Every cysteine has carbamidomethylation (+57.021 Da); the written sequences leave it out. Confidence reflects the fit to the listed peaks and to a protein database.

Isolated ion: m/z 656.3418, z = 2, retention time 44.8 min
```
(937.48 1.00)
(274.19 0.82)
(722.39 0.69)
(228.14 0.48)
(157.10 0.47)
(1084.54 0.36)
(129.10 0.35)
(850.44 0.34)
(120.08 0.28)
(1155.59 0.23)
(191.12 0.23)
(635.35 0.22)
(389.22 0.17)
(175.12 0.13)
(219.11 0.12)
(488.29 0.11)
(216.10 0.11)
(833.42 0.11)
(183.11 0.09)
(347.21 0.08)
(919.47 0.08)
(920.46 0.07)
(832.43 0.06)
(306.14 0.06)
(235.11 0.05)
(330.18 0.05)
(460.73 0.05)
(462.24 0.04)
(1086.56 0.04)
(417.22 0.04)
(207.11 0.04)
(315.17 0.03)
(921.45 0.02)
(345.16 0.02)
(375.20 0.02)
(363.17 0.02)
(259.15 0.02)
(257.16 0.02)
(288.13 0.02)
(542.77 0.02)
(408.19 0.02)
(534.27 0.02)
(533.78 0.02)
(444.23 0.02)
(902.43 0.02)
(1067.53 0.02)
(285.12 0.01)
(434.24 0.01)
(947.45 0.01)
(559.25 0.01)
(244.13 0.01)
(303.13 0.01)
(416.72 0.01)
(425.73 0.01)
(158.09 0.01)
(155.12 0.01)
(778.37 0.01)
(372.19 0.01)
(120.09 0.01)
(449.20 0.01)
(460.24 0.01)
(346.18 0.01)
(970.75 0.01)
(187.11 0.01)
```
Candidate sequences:
1. GVAFSQSFVDVR | 0.99
Explained intensity: 93%
From protein: Protein Wnt-4 (WNT4, P56705)
Residues: 162-173
Organism: Homo sapiens
Order not shown by the fragments: G1-V2
Fragment ions: 120.08 immonium F; 129.10 a2; 157.10 b2; 158.09 y1-NH3; 175.12 y1; 191.12 int(AF-CO); 207.11 int(FS-CO); 216.10 int(SQ); 219.11 int(AF); 228.14 b3; 235.11 int(FS); 257.16 y2-NH3; 274.19 y2; 285.12 int(SQS-H2O); 288.13 int(AFS-H2O); 303.13 int(SQS); 306.14 int(AFS); 345.16 int(FSQ-H2O); 347.21 a4; 363.17 int(FSQ); 372.19 y3-NH3; 375.20 b4; 389.22 y3; 416.72 y7-H2O++; 425.73 y7++; 434.24 a5; 444.23 b5-H2O; 449.20 int(SFVD); 460.24 y8-H2O++; 460.73 y8-NH3++; 462.24 b5; 488.29 y4; 533.78 y9-H2O++; 534.27 y9-NH3++; 542.77 y9++; 635.35 y5; 722.39 y6; 832.43 y7-H2O; 833.42 y7-NH3; 850.44 y7; 919.47 y8-H2O; 937.48 y8; 1084.54 y9; 1155.59 y10

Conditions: Sample source (organism): Homo sapiens. Fragmentation mode: HCD.